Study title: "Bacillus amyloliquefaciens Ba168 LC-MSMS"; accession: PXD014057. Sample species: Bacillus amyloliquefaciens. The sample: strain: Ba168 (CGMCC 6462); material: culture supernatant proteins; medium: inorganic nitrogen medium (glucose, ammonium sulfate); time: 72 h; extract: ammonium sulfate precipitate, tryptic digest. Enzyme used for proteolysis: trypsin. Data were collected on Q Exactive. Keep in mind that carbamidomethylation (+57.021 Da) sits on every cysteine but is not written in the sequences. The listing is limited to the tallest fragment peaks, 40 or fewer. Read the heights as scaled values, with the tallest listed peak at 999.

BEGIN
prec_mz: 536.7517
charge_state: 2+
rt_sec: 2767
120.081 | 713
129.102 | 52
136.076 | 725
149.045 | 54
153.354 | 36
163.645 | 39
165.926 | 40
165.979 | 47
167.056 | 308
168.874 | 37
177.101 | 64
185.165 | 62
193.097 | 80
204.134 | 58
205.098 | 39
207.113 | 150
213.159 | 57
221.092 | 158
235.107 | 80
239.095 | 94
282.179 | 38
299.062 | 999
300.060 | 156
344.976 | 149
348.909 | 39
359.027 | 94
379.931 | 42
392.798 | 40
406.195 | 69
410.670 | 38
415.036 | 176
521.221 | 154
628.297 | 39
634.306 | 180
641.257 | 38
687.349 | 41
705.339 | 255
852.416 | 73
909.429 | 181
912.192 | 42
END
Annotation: 204.134 -> y2+ | 406.195 -> y4+ | 521.221 -> y5+ | 634.306 -> y6+ | 705.339 -> y7+ | 852.416 -> y8+ | 909.429 -> y9+ | 221.092 -> b2+ | 129.102 -> y1-H2O+ | 193.097 -> a2+ | 177.101 -> internal-GF-CO | 205.098 -> internal-GF | 120.081 -> imm(F) | 136.076 -> imm(Y)
Putative peptide: YGFALDSDGK, 99%
Modified residues: none
Mass error: +1.5 ppm
Explained intensity: 49%
Backbone bonds with an ion: 7 of 9
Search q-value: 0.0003
Order not fixed by the main ion series: S7-D8, G9-K10